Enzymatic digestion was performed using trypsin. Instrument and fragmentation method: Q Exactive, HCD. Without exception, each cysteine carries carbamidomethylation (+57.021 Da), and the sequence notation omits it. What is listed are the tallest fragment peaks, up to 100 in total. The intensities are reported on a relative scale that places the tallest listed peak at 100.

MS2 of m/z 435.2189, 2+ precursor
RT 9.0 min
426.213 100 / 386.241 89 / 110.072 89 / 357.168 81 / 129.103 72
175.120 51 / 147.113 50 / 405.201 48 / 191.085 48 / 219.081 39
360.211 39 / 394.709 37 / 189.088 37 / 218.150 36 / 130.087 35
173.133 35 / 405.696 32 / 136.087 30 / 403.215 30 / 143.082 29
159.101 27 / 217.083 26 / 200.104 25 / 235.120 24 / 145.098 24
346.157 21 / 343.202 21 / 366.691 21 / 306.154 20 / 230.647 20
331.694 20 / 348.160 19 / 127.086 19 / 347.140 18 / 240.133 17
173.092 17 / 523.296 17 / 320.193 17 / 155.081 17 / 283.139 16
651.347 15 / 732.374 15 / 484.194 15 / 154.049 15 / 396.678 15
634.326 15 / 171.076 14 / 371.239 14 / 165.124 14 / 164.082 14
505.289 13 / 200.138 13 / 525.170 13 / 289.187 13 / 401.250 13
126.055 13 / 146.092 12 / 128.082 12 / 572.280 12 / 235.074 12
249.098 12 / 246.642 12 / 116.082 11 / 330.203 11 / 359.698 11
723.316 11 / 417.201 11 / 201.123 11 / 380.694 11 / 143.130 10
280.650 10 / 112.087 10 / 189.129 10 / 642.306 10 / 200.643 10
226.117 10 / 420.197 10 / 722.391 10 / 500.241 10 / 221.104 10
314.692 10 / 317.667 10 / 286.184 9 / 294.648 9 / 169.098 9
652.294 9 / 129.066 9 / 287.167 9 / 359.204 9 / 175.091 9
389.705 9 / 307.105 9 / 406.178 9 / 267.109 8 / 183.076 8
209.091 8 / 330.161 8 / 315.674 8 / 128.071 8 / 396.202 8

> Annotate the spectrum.
mz,ion
110.07,Imm-H
129.10,y1-H2O
130.09,y1-NH3
147.11,y1
155.08,b2-CH4SO
191.09,a2
200.14,y2-H2O
201.12,y2-NH3
218.15,y2
219.08,b2
240.13,internal-PAA
283.14,b3-CH4SO
289.19,y3
306.15,internal-HPA
317.67,y6-NH3^2
347.14,b3
386.24,y4
420.20,b4-CH4SO
426.21,parent-H2O^2
484.19,b4
523.30,y5
634.33,y6-NH3
651.35,y6
652.29,b6
722.39,y7
723.32,b7

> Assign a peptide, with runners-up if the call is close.
M(+15.99)AQHPAAK
Probability correct: 99%

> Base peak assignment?
The ion observed at m/z 426.213 is parent-H2O^2. It represents the whole peptide after loss of water.

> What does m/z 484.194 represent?
m/z 484.194 = b4; the first 4 residues (MAQH), charge 1+.

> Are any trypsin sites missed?
Missed sites: 0.